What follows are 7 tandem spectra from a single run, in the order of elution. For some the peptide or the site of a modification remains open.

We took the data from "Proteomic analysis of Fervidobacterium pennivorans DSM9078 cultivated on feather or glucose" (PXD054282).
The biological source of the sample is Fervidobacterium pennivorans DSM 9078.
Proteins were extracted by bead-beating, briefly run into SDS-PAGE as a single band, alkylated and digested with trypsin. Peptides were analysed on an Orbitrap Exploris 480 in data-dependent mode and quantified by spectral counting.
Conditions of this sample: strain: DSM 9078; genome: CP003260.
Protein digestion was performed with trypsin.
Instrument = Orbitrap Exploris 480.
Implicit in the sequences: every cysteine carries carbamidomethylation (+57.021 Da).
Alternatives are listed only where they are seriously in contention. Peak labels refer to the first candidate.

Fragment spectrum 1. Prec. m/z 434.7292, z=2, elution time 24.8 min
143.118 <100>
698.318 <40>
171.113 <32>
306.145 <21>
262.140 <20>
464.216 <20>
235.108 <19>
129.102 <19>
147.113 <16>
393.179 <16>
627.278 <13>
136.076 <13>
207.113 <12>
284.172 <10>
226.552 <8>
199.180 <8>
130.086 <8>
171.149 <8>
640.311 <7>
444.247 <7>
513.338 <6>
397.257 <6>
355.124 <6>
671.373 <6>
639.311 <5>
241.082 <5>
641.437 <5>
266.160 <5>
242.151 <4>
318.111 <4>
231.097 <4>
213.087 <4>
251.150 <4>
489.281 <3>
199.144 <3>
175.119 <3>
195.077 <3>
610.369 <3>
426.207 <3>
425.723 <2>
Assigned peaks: y1 +K at 147.113; y2 +H at 284.172; y3 +I at 397.257; y5 +NV at 610.369; y1-H2O at 129.102; y1-NH3 at 130.086; y2-H2O at 266.160; b2-H2O at 241.082; b3-H2O at 355.124; a2 at 231.097; precursor-H2O++ at 425.723
Peptide: EENVIHK - 85% or something else - 15%
Share of listed intensity explained: 17%
Bonds covered: 4 of 6
Order taken from the database: N3-V4

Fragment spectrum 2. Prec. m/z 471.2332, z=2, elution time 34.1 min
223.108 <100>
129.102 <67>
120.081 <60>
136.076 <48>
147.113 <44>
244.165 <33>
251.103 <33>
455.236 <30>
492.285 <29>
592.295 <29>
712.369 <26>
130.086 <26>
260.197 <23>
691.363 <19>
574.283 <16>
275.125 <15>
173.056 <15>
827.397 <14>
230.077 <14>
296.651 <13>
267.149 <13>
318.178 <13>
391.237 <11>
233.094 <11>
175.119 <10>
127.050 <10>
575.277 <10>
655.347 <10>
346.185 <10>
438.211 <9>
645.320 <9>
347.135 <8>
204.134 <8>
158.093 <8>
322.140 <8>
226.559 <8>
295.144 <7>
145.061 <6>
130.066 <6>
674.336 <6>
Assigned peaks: y1 +K at 147.113; y2 +G at 204.134; y3 +N at 318.178; y4 +H at 455.236; y5 +H at 592.295; y5++ at 296.651; y6 +V at 691.363; y6++ at 346.185; b2 +SY at 251.103; y1-H2O at 129.102; y1-NH3 at 130.086; y4-NH3 at 438.211; y6-NH3 at 674.336; b2-H2O at 233.094; a2 at 223.108; int. HH at 275.125; Y immonium at 136.076
Peptide: SYVHHNGK - 99%
Share of listed intensity explained: 57%
Bonds covered: 6 of 7
Order taken from the database: S1-Y2

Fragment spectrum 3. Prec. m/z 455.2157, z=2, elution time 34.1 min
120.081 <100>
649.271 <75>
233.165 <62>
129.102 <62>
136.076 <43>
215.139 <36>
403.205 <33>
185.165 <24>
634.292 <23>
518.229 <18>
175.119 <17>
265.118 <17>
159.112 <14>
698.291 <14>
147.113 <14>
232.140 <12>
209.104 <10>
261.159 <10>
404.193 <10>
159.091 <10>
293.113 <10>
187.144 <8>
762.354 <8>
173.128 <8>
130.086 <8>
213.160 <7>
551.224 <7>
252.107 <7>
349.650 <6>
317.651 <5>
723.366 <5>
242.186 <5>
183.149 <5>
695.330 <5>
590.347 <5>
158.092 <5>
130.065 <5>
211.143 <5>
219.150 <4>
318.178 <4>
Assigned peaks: y1 +R at 175.119; y2 +G at 232.140; y4 +GN at 403.205; y5 +D at 518.229; y6 +M at 649.271; y7 +I at 762.354; b2 +FI at 261.159; y1-NH3 at 158.092; a2 at 233.165; F immonium at 120.081
Peptide: FIMDGNGR - 99%
Share of listed intensity explained: 47%
Bonds covered: 6 of 7
Order taken from the database: G5-N6

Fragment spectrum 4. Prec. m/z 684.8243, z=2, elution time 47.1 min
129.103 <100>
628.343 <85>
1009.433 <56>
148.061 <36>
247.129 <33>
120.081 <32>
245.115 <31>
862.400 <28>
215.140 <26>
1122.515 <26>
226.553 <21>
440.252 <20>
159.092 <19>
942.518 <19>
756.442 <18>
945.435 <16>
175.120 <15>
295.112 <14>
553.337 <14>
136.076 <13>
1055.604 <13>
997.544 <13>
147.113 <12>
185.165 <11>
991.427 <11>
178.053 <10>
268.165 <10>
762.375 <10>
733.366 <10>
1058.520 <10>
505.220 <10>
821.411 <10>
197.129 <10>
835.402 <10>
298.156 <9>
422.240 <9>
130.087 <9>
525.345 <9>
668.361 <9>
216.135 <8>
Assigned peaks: y1 +E at 148.061; y2 +V at 247.129; b2 +SK at 216.135; b8 at 862.400; b9 +M[+15.9949] at 1009.433; b9++ at 505.220; b10 +I at 1122.515; b9-CH4SO at 945.435; b9-H2O at 991.427; b10-CH4SO at 1058.520
Peptide: SKVEEMTGM[+15.9949]IVE - 60% or SKVEEM[+15.9949]TGMIVE - 10% or something else - 30%
Too few site-determining ions to place the modification firmly.

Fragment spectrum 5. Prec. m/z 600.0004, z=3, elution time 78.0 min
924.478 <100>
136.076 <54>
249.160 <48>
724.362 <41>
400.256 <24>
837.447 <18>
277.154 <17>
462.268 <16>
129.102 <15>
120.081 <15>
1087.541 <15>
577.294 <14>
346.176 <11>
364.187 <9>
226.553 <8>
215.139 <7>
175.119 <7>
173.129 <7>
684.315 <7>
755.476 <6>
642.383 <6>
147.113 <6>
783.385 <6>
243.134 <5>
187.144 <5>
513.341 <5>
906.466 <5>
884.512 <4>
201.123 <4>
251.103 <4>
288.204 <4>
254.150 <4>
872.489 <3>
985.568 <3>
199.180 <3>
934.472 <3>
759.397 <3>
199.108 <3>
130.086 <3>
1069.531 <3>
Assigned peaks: y1 +K at 147.113; y4 +PGV at 400.256; y5 +I at 513.341; y6 +E at 642.383; y7 +L at 755.476; y8 +E at 884.512; y1-H2O at 129.102; y1-NH3 at 130.086; b6-H2O at 684.315; b7-H2O at 783.385
Peptide: ETEDKVVLELEIPGVK - 90%
Share of listed intensity explained: 16%
Bonds covered: 6 of 15
Order taken from the database: E1-L8, P13-V15

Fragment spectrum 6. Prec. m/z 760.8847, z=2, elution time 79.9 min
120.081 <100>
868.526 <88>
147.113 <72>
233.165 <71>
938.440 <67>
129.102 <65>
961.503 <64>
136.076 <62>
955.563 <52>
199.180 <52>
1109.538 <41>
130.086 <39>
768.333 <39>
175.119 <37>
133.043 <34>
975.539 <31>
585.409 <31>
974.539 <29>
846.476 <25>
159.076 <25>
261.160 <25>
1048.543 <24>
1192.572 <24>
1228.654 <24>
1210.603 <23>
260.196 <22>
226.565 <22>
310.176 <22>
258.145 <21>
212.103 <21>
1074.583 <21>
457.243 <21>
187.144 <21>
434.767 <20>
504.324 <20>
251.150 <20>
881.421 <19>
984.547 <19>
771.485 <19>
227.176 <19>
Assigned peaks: y1 +K at 147.113; y2 +Y at 310.176; y3 +F at 457.243; y8 at 974.539; b2 +TG at 159.076; b3 +V at 258.145; b11 at 1210.603; y1-H2O at 129.102; y1-NH3 at 130.086; b11-H2O at 1192.572; F immonium at 120.081; C(cam) immonium at 133.043; Y immonium at 136.076; y8 M+1 at 975.539
Peptide: TGVCQGYALLFYK as its M+1 isotope - 98%
Share of listed intensity explained: 39%
Bonds covered: 6 of 12
Order taken from the database: T1-G2, C4-Q5, G6-L10

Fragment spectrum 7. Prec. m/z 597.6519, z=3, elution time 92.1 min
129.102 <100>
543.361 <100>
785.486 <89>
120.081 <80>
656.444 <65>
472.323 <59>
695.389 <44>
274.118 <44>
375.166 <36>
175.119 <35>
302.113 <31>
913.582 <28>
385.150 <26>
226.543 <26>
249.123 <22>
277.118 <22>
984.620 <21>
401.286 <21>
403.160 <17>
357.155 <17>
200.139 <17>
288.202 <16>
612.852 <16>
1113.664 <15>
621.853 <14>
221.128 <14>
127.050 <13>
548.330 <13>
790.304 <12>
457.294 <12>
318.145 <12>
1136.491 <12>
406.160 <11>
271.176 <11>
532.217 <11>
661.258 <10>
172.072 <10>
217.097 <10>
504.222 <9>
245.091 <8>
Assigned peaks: y1 +R at 175.119; y2 +L at 288.202; y3 +I at 401.286; y4 +A at 472.323; y5 +A at 543.361; y6 +L at 656.444; y7 +E at 785.486; y8 +K at 913.582; y8++ at 457.294; y9 +A at 984.620; y10 +E at 1113.664; y11++ +E at 621.853; y12++ +F at 695.389; b2 +GN at 172.072; y2-NH3 at 271.176; y10-H2O++ at 548.330; y11-H2O++ at 612.852; b3-NH3 at 302.113; b4-NH3 at 385.150; b5-NH3 at 532.217; b6-NH3 at 661.258; b7-NH3 at 790.304; int. AK at 200.139; int. FE-CO at 249.123; int. FE at 277.118; int. FEE at 406.160; F immonium at 120.081
Peptide: GNFT[-18.0106]FEEAKELAAILR - 90%
Share of listed intensity explained: 72%
Bonds covered: 13 of 15
Order taken from the database: G1-N2, F3-T4